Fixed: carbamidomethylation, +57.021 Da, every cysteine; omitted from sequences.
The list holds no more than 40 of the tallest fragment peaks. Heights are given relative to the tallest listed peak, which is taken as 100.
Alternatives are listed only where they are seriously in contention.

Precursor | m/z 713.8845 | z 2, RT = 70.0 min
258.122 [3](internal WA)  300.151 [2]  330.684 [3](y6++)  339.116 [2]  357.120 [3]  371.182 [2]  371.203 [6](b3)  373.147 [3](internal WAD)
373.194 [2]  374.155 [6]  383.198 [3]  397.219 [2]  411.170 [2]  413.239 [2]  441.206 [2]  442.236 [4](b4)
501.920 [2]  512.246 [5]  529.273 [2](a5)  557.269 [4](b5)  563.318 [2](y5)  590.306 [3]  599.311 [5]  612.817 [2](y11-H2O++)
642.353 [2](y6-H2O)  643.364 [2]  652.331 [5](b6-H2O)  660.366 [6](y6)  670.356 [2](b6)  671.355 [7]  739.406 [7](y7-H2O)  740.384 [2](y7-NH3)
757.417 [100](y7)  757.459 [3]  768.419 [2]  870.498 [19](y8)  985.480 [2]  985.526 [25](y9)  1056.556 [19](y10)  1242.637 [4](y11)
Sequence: ALWADLPPSTISR - secure
Modified residues: none
Molecular formula: C65H103N17O19
Cleavages seen: 7 of 12
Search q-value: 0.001
Protein: Zona pellucida sperm-binding protein 2 (ZP2, Q9BH10)
Taxon: Bos taurus
Measured neutral mass: 1425.754 Da
Order not fixed by the main ion series: A1-L2, S9-R13

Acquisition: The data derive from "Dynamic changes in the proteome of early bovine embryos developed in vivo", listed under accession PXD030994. This sample is of Bos taurus origin. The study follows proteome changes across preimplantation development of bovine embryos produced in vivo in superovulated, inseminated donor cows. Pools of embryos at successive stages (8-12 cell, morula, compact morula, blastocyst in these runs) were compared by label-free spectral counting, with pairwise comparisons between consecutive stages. The proteins were cleaved with trypsin. What were the spectra measured on? timsTOF Pro.